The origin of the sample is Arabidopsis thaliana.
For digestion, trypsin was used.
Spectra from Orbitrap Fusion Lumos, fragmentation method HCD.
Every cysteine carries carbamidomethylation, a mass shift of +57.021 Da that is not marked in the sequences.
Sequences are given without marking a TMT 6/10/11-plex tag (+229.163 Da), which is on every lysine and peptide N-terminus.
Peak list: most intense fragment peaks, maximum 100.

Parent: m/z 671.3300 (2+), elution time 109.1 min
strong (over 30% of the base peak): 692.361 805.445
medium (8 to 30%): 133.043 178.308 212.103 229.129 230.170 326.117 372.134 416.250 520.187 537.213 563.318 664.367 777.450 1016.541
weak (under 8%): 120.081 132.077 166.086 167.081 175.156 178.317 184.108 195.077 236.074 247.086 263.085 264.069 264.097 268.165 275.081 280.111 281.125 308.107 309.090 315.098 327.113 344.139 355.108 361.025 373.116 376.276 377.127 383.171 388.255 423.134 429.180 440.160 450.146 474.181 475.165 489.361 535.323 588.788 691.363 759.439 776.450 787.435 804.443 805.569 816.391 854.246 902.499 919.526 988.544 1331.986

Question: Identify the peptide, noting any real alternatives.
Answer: WFELPNCF [very strong]

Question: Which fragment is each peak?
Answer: [(692.361, "b3"), (805.445, "b4"), (212.103, "int(PN)"), (326.117, "y2"), (563.318, "b2"), (664.367, "a3"), (416.250, "b1"), (777.450, "a4"), (133.043, "immonium C(cam)"), (1016.541, "b6"), (372.134, "int(PNC)"), (230.170, "tag ion"), (537.213, "y4"), (520.187, "y4-NH3"), (120.081, "immonium F"), (275.081, "int(NC)"), (308.107, "y2-H2O"), (166.086, "y1"), (988.544, "a6"), (184.108, "int(PN-CO)"), (388.255, "a1"), (787.435, "b4-H2O"), (535.323, "a2"), (902.499, "b5"), (440.160, "y3"), (423.134, "y3-NH3"), (247.086, "int(NC-CO)")]

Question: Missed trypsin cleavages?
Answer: No missed sites.

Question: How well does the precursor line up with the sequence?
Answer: The m/z calculates to 671.3286, so the error is +2.1 ppm.

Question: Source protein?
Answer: Carotenoid 9,10(9',10')-cleavage dioxygenase 1 (CCD1, O65572), residues 326 to 333; number of other genes with the same peptide: 2.

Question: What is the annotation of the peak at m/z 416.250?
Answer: m/z 416.250 is b1: the first residue (W), charge 1+.